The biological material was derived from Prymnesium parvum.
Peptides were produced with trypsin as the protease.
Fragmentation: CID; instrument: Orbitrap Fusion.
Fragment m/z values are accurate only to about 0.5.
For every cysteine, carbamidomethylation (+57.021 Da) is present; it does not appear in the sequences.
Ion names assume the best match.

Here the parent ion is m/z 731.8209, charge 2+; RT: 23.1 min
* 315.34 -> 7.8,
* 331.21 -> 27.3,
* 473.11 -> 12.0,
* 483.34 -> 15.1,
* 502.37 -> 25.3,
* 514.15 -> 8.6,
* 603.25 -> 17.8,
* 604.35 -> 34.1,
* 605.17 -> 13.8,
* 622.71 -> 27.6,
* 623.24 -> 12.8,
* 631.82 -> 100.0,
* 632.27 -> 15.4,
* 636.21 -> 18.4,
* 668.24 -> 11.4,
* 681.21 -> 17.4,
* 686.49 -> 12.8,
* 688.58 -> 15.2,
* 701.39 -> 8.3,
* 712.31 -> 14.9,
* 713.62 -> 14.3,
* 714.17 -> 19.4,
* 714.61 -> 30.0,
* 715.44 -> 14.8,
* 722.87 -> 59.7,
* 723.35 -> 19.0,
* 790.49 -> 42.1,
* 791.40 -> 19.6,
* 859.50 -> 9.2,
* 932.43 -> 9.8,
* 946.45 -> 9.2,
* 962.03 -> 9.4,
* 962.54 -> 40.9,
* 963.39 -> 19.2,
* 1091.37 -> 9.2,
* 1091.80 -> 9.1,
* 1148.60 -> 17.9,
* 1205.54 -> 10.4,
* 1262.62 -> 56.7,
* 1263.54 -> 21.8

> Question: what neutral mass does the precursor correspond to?
1461.627 Da, calculated as (m/z − 1.00728) × 2.

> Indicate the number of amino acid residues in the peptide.
The peptide has 16 residues.

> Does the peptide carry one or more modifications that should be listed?
No, none to report.

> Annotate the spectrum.
331.21 → y3 +GVR
604.35 → y6 +SGE
790.49 → y8 +GE
962.54 → y10 +GD
1148.60 → y12 +GE
1205.54 → y13 +G
603.25 → y13(2+)
1262.62 → y14 +G
631.82 → y14(2+)
315.34 → b4
859.50 → b10
946.45 → b11 +S
483.34 → b6-H2O
712.31 → b9-H2O
722.87 → prec-H2O(2+)
605.17 → y6 iso1
791.40 → y8 iso1
963.39 → y10 iso1
1263.54 → y14 iso1

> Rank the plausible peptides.
TVGGGEGDGESGEGVR
How sure: confident, 99%

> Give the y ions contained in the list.
y3, y6, y8, y10, y12, y13 and y14.

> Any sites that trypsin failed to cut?
There are none.